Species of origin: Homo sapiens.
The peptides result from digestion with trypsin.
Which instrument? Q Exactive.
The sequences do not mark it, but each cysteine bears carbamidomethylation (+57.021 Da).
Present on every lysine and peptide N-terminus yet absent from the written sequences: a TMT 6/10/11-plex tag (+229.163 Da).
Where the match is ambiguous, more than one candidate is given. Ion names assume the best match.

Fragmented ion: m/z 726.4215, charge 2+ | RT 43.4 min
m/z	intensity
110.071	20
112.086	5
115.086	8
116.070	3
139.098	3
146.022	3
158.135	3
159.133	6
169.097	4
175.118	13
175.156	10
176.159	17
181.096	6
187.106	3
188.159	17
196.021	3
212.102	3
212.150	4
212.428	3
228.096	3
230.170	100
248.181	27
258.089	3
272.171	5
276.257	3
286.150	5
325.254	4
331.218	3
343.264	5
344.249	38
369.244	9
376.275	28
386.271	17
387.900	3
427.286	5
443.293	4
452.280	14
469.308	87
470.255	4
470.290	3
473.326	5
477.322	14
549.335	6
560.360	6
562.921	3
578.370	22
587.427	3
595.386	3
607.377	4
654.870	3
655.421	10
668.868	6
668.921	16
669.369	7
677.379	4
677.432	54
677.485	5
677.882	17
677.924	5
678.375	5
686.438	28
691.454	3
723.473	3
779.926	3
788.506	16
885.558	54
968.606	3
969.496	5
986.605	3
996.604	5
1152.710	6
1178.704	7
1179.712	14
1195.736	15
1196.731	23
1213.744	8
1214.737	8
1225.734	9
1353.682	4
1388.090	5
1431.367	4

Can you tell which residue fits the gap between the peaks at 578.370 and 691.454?
The match is leucine or isoleucine (L/I): gap 113.084, residue mass 113.084.

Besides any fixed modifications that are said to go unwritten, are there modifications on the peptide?
Yes, record phosphorylation on T2.

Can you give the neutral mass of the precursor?
Evaluating 2 × (m/z − 1.00728) gives 1450.828 Da.

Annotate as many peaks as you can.
376.28 -> y1 +K, 477.32 -> y2 +T, 578.37 -> y3 +T, 691.45 -> y4 +I, 788.51 -> y5 +P, 885.56 -> y6 +P, 386.27 -> b1 +R, 560.36 -> y3-H2O, 469.31 -> b2-H3PO4, 677.43 -> p-H3PO4++, 112.09 -> immonium R-NH3, 230.17 -> intact tag

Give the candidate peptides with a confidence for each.
RT(+79.97)PPITTK, 0.99

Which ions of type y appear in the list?
y1, y2, y3, y4, y5 and y6.